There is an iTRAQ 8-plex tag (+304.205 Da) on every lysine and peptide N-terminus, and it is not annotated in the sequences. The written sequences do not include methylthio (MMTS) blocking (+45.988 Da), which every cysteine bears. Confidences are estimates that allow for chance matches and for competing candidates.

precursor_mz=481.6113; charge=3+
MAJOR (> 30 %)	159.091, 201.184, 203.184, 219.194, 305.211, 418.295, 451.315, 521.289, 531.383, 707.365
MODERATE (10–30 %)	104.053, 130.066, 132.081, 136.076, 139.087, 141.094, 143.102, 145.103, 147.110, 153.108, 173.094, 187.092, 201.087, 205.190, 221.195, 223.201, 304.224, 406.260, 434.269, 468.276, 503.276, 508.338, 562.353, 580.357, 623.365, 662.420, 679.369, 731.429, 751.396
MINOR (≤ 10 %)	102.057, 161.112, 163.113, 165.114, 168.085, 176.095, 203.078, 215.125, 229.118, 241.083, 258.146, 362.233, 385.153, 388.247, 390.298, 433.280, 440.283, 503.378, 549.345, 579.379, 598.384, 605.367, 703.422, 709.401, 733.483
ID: TDWLDGK
Est. probability: 0.99
Competing matches: none
Modified residues: only the fixed ones
Chemical formula: C51[13C]14H103N15[15N]2O19
Calculated monoisotopic mass: 1441.8027 Da
Error: +6.5 ppm
Matched intensity: 30%
Backbone bonds with an ion: 6 of 6
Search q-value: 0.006
Peak labels: 451.315: y1, 508.338: y2, 623.365: y3, 406.260: b1, 521.289: b2, 707.365: b3, 503.276: b2-18, 679.369: a3, 159.091: immonium W, 305.211: cleaved tag

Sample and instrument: organism=Homo sapiens. The sample: strain: Calu-3; material: cells. The protease used was trypsin. The instrument was TripleTOF 5600.